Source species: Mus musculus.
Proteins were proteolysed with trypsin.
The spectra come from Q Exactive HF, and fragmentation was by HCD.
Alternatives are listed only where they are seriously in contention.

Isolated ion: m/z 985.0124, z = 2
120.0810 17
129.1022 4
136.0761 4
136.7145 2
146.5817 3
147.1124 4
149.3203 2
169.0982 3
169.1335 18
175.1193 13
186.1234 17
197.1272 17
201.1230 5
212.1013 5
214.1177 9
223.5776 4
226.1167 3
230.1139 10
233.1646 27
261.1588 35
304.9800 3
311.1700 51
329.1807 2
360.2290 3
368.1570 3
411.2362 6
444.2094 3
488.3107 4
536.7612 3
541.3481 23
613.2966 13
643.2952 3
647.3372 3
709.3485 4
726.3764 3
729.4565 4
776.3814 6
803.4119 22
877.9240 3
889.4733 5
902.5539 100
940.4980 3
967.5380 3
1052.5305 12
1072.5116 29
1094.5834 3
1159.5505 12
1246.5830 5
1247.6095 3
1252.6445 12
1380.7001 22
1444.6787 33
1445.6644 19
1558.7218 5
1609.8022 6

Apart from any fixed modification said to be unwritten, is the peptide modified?
No modifications to list.

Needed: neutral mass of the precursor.
Subtract 1.00728 from the m/z and multiply the result by 2: 1968.010 Da.

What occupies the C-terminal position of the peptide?
That is lysine (K).

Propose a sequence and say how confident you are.
FLVTQGASIYIENKEEK (99%)

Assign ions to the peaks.
147.1124 y1 | 647.3372 y5 | 776.3814 y6 | 889.4733 y7 | 1052.5305 y8 | 1252.6445 y10 | 1380.7001 y12 | 1609.8022 y14 | 261.1588 b2 | 360.2290 b3 | 129.1022 y1-H2O | 233.1646 a2 | 329.1807 int. VTQ | 120.0810 F immonium | 136.0761 Y immonium
Likely interfering peptide: NVPVNPTSSPGDWGLANSR, charge 2, m/z 984.48; its peaks: 175.1193 y1 | 214.1177 b2 | 311.1700 b3 | 803.4119 y7 | 1159.5505 y11 | 1246.5830 y12 | 1444.6787 y14 | 1558.7218 y15